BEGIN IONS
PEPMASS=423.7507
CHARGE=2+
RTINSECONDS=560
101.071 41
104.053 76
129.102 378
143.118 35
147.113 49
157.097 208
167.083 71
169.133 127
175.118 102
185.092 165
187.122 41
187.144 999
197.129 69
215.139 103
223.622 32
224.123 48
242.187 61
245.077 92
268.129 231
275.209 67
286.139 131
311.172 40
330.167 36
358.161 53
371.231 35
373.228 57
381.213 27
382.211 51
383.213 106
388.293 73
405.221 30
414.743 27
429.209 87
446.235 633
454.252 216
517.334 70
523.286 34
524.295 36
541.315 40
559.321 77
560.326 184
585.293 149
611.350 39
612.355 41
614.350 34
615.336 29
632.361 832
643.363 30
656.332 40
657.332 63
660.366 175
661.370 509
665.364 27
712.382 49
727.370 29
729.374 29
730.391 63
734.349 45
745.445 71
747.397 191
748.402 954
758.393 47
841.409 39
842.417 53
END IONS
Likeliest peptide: TIDELKK [0.99]
Mods: none
Molecular formula: C37H67N9O13
Error: +1.2 ppm
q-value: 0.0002
Protein: Small ribosomal subunit protein uS10 (rpsJ, B2UMU1)
Protein positions: 83-89
Taxon: Akkermansia muciniphila
Peaks accounted for: 147.11 y(1), 275.21 y(2), 388.29 y(3), 517.33 y(4), 632.36 y(5), 745.45 y(6), 373.23 y(6)++, 215.14 b(2), 330.17 b(3), 129.10 y(1)-H2O, 614.35 y(5)-H2O, 615.34 y(5)-NH3, 197.13 b(2)-H2O, 187.14 a(2), 414.74 parent-H2O++, 358.16 internal IDE, 371.23 internal ELK
Probably mixed in: KTPVNAAMAAHR, 3+, precursor 422.90. Ions: 175.12 y(1), 383.21 y(3), 454.25 y(4), 585.29 y(5), 611.35 b(6), 656.33 y(6), 727.37 y(7), 841.41 y(8)

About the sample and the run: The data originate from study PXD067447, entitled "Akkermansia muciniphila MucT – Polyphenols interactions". organism=Akkermansia muciniphila ATCC BAA-835. Recorded for this sample: strain: MucT (ATCC BAA-835); material: cells; medium: basal medium; treatment: vehicle control; time: 12 h. The sample was digested using trypsin. Run on Orbitrap Exploris 480, fragmented with HCD.